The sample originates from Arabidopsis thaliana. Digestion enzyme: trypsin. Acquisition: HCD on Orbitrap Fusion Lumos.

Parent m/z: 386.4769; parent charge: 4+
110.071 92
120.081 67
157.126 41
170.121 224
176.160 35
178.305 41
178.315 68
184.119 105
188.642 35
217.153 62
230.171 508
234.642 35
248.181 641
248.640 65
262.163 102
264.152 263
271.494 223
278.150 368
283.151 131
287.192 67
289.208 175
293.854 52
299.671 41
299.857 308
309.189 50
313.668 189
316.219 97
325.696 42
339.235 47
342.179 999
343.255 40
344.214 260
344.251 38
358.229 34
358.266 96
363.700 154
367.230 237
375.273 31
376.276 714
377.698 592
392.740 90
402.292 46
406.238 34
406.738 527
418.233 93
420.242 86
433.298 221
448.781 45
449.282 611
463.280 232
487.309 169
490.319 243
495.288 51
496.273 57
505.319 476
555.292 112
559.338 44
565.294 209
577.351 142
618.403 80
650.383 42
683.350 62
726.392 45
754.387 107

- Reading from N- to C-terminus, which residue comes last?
  K (lysine).

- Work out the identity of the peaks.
  m/z 110.071: immonium H
m/z 188.642: y1++
m/z 217.153: y2++
m/z 230.171: cleaved tag
m/z 278.150: b3++
m/z 313.668: b4++
m/z 342.179: b5++
m/z 358.266: y1-H2O
m/z 376.276: y1
m/z 377.698: b6++
m/z 418.233: b2
m/z 433.298: y2
m/z 490.319: y3
m/z 555.292: b3
m/z 559.338: y4-H2O
m/z 577.351: y4
m/z 683.350: b5
m/z 726.392: a6
m/z 754.387: b6

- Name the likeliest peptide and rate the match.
  (+229.16)-MGHAGAIVSGGK(+229.16) 99%

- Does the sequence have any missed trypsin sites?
  None were missed.

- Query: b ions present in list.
  b2, b3, b4, b5 and b6.